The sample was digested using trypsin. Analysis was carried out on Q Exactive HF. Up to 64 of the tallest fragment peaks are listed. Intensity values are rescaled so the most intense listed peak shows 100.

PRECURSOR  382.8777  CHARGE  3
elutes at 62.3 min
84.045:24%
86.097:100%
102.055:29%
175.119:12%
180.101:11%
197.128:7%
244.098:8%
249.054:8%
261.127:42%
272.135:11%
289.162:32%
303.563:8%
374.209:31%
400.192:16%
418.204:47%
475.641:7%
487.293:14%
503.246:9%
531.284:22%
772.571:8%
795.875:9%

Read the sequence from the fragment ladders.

Taking the precursor at m/z 382.8777 with its charge of 3+, we get a neutral mass of 1145.611 Da.

y series, read from the C-terminus, beginning at water plus a proton (19.018):
y1 175.119: +156.101 = R
y2 289.162: +114.043 = N
y3 418.204: +129.042 = E
y4 531.284: +113.080 = L/I
Last y ion to MH+: 615.33 = residues left unassigned

For the b series, read from the N-terminus and start from a proton (1.007):
b2 261.127: +260.120 = tentatively L/I + M(+15.99), or P + Y, order unknown
b3 374.209: +113.082 = L/I
b4 487.293: +113.084 = L/I

b 487.293 plus y 531.284 differs from the neutral mass plus two protons by 129.05 = E

Result: <gap 260.120>LLELENR, incomplete where a mass is shown. Mass does not tell L from I, so L stands for either.

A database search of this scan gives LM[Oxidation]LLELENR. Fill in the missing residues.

The gap of 260.120 is LM[Oxidation], calculated 260.119.
Whole peptide: calculated 1145.611 Da, measured 1145.611.

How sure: 99%
Matched peaks: 86.10 [Imm-L/I]; 418.20 [y3]; 261.13 [b2]; 289.16 [y2]; 374.21 [b3]; 102.06 [Imm-E]; 84.05 [Imm-E-H2O]; 531.28 [y4]; 400.19 [y3-H2O]; 487.29 [b4]; 175.12 [y1]; 272.14 [y2-NH3]; 197.13 [b2-CH4SO]